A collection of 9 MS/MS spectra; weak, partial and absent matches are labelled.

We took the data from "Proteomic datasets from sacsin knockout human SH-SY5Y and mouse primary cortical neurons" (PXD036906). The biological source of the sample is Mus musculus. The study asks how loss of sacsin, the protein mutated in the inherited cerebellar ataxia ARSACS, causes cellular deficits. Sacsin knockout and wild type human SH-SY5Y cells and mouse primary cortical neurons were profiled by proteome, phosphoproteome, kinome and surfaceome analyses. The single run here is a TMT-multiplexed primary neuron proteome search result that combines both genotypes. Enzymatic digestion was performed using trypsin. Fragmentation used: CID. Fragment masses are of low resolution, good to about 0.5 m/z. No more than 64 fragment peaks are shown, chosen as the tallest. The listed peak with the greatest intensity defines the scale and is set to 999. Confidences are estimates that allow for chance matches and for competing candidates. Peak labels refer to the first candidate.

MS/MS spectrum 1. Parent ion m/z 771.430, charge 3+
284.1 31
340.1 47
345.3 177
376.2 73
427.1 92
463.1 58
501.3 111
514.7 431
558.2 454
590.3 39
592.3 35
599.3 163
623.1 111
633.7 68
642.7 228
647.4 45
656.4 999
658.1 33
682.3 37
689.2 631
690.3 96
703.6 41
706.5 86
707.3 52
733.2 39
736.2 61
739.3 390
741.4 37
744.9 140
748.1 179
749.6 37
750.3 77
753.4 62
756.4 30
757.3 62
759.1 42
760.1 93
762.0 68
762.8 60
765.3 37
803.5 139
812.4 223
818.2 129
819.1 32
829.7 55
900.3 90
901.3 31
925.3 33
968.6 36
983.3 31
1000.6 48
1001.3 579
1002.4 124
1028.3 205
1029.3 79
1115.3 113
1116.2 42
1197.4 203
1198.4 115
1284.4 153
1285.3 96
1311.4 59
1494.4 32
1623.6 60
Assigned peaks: 345.3 [y_4++] | 463.1 [y_2] | 501.3 [b_8++] | 514.7 [y_7++] | 558.2 [b_3 or y_8++] | 590.3 [b_10-H2O++] | 592.3 [y_3] | 599.3 [b_10++] | 633.7 [b_11-H2O++] | 642.7 [b_11++] | 656.4 [y_10++] | 682.3 [b_12-H2O++] | 689.2 [y_4] | 690.3 [y_4 isotope] | 706.5 [y_11++] | 733.2 [y_12-H2O++] | 739.3 [b_13-H2O++ or b_13-NH3++] | 748.1 [b_13++] | 765.3 [prec-H2O+++] | 803.5 [b_14-H2O++] | 812.4 [b_14++] | 818.2 [y_5] | 819.1 [y_5 isotope] | 900.3 [b_7] | 901.3 [b_7 isotope] | 925.3 [b_16++] | 983.3 [b_8-H2O] | 1001.3 [b_8] | 1002.4 [b_8 isotope] | 1028.3 [y_7] | 1029.3 [y_7 isotope] | 1115.3 [y_8] | 1116.2 [y_8 isotope] | 1197.4 [b_10] | 1198.4 [b_10 isotope] | 1284.4 [b_11] | 1285.3 [b_11 isotope] | 1311.4 [y_10] | 1623.6 [b_14]
Candidate: (+229.16)-LSQVN(+0.98)GATPVSPIEPESK(+229.16)
How sure: 85%
Competing matches: (+229.16)-LSQ(+0.98)VNGATPVSPIEPESK(+229.16) 10%
The fragments leave the site open.
Observed mass: 2311.268 Da

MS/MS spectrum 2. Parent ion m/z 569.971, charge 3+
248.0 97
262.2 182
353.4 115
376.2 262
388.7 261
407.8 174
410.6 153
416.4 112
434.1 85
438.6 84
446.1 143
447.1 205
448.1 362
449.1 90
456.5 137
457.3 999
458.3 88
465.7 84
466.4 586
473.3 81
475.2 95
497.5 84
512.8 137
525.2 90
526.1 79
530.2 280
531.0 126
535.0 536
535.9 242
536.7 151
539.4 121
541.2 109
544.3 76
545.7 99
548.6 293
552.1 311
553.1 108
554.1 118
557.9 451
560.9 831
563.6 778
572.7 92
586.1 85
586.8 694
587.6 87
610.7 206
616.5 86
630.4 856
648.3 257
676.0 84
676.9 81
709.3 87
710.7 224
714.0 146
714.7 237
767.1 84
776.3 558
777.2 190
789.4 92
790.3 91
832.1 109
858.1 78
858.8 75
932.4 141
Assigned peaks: 262.2 [y_2] | 388.7 [y_6++] | 448.1 [y_3] | 449.1 [y_3 isotope] | 457.3 [b_7-H2O++] | 466.4 [b_7++] | 530.2 [b_8++ or y_9-H2O++] | 535.0 [y_4] | 535.9 [y_4 isotope] | 539.4 [y_9++] | 563.6 [prec-H2O+++] | 586.8 [b_9++] | 630.4 [b_10++ or b_4] | 648.3 [y_5] | 767.1 [b_12++] | 776.3 [y_6] | 777.2 [y_6 isotope]
Candidate: (+229.16)-DIGDTTVQLSWSR with an M+1 precursor
How sure: 99%
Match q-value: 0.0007 | Observed mass: 1706.891 Da (M+1 peak)

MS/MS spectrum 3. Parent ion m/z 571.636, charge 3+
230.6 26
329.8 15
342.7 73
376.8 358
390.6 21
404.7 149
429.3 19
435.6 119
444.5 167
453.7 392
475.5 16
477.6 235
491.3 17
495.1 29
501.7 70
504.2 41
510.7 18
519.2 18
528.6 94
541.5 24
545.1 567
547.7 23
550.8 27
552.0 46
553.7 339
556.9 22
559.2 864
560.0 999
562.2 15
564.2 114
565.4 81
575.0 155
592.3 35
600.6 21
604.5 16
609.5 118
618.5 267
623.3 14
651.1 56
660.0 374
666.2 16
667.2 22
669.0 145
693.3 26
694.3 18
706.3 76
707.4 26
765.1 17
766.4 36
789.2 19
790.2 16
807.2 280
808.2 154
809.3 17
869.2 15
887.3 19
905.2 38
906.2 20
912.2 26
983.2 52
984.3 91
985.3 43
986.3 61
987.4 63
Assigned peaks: 404.7 [y_5++ or b_5++] | 453.7 [y_6++] | 564.2 [y_3] | 575.0 [b_8++] | 592.3 [b_3] | 618.5 [b_9++] | 660.0 [b_10-H2O++] | 669.0 [b_10++] | 693.3 [y_4] | 706.3 [b_4] | 707.4 [b_4 isotope] | 807.2 [b_5] | 905.2 [y_6] | 906.2 [y_6 isotope]
Candidate: (+229.16)-NFTNTPDESTK(+229.16) with an M+1 precursor
How sure: 99%
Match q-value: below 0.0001 | Observed mass: 1711.886 Da (M+1 peak)

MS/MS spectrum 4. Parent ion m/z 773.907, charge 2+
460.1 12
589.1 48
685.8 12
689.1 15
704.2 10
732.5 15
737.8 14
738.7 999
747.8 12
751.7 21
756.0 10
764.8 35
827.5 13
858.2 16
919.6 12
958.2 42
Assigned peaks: 460.1 [y_4] | 589.1 [y_5] | 764.8 [prec-H2O++] | 958.2 [b_8]
Candidate: (+229.16)-PFGGTPGDELATR
How sure: 90%
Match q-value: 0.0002 | Observed mass: 1545.799 Da

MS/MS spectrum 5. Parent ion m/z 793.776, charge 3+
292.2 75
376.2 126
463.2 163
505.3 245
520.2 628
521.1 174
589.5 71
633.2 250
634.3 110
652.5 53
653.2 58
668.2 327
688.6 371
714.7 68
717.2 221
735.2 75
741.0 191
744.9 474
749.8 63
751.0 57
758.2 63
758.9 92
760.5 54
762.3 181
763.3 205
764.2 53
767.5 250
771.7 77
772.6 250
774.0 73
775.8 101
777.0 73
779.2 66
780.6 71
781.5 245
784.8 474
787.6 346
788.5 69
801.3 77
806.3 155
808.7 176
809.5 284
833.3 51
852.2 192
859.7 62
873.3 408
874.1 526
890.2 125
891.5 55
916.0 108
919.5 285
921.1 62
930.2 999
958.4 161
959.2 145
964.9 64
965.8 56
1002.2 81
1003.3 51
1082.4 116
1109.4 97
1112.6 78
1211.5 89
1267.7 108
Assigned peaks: 376.2 [y_1] | 463.2 [y_2] | 520.2 [y_3] | 521.1 [y_3 isotope] | 633.2 [y_4] | 653.2 [b_8++] | 688.6 [b_9++] | 744.9 [b_10++] | 762.3 [y_5] | 787.6 [prec-H2O+++] | 808.7 [b_11++] | 873.3 [b_12++] | 891.5 [a_5] | 919.5 [b_5] | 930.2 [b_13++] | 958.4 [b_14++] | 1002.2 [b_15++]
Candidate: (+229.16)-RIYQEQEQALQELGSK(+229.16) with an M+1 precursor
How sure: 99%
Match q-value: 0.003 | Observed mass: 2378.306 Da (M+1 peak)

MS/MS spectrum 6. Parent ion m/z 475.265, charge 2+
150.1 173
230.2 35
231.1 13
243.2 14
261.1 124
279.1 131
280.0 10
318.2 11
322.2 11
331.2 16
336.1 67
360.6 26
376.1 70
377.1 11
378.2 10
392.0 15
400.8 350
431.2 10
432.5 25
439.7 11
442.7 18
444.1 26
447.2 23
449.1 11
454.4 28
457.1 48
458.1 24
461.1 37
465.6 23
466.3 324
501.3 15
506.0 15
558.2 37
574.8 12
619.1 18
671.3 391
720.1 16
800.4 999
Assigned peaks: 150.1 [y_1] | 261.1 [y_2-H2O] | 279.1 [y_2] | 444.1 [b_2] | 466.3 [prec-H2O++] | 558.2 [b_4] | 671.3 [b_5] | 800.4 [b_6]
Candidate: (+229.16)-TLGGLEM
How sure: 99%
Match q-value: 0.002 | Observed mass: 948.515 Da

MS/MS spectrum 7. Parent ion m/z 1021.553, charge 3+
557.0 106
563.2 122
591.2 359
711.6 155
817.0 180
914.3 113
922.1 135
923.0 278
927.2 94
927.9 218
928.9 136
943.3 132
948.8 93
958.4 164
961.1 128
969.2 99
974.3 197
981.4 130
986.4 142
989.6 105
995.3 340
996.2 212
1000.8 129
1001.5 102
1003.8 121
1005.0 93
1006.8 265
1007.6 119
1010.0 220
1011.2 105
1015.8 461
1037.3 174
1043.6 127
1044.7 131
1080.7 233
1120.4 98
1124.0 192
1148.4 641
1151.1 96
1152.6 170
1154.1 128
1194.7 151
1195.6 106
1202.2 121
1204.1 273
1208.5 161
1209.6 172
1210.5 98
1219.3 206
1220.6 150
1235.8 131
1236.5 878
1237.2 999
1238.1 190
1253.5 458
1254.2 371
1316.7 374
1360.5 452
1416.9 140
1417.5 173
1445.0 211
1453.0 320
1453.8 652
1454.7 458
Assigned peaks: 557.0 [y_5] | 563.2 [a_3] | 591.2 [b_3] | 711.6 [y_14++] | 922.1 [y_18++] | 974.3 [b_8] | 1000.8 [y_20++] | 1044.7 [y_21++] | 1124.0 [y_23++] | 1148.4 [b_10] | 1152.6 [y_24++] | 1194.7 [b_23-H2O++] | 1208.5 [y_12] | 1219.3 [b_11] | 1236.5 [y_26++] | 1253.5 [b_24++]
Candidate: (+229.16)-NSC(+57.02)PAGSASSAPNPLGRPSALALVPLTAR with an M+1 precursor
How sure: 50%
Competing matches: (+229.16)-NSC(+57.02)PAGSASSAPN(+0.98)PLGRPSALALVPLTAR 30%; another sequence or form 20%
Either deamidation, or the instrument picked a heavier isotope.
Observed mass: 3061.637 Da (M+1 peak)

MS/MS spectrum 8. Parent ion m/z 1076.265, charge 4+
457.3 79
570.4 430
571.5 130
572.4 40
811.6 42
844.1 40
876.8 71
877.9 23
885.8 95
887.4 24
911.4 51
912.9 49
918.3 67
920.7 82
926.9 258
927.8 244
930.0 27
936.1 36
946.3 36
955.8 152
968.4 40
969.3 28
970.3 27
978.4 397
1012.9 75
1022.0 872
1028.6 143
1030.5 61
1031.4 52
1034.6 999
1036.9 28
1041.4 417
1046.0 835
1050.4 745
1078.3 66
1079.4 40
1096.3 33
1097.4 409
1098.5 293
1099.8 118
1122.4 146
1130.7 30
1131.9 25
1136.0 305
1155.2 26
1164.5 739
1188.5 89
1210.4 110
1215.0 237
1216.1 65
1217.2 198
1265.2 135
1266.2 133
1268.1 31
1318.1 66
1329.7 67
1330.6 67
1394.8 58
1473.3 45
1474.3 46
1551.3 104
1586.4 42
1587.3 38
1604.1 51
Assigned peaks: 457.3 [b_2] | 570.4 [b_3] | 571.5 [b_3 isotope] | 911.4 [b_6] | 968.4 [b_7] | 969.3 [b_7 isotope] | 1012.9 [b_17-H2O++] | 1022.0 [b_17++] | 1030.5 [y_15++] | 1097.4 [b_8] | 1098.5 [b_8 isotope] | 1122.4 [b_19++ or y_7-NH3] | 1130.7 [y_17++] | 1188.5 [y_18++]
Candidate: (+229.16)-NILPDEGEPTDEETTGDISDSMDFVLLNFAEM(+57.02)NK(+229.16)
How sure: 20%
Competing matches: (+229.16)-NILPDEGEPTDEETTGDISDSM(+57.02)DFVLLNFAEMNK(+229.16) 15%; another sequence or form 65%
The fragments leave the site open.
Observed mass: 4301.031 Da

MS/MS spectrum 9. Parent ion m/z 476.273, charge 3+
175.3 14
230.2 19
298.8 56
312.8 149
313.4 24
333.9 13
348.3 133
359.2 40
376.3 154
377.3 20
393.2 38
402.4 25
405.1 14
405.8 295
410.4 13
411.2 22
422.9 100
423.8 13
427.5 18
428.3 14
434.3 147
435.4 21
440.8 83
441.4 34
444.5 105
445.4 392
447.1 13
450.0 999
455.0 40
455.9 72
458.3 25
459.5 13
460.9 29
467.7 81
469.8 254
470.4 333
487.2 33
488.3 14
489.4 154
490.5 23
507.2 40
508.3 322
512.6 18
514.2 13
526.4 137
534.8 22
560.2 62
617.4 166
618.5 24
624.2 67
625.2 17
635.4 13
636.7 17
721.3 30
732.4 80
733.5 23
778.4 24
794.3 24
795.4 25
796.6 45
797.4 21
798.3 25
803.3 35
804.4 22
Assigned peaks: 312.8 [b_3++] | 348.3 [b_4++] | 376.3 [y_1] | 377.3 [y_1 isotope] | 402.4 [y_6++] | 405.8 [b_5++] | 434.3 [b_6++] | 469.8 [b_7++] | 487.2 [b_2] | 488.3 [b_2 isotope] | 489.4 [y_2] | 490.5 [y_2 isotope] | 526.4 [b_8++] | 534.8 [y_8++] | 560.2 [y_3] | 617.4 [y_4] | 618.5 [y_4 isotope] | 624.2 [b_3] | 625.2 [b_3 isotope] | 732.4 [y_5] | 733.5 [y_5 isotope] | 803.3 [y_6] | 804.4 [y_6 isotope]
Candidate: (+229.16)-EQHAN(+0.98)GALK(+229.16)
How sure: 98%
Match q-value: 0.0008 | Observed mass: 1425.797 Da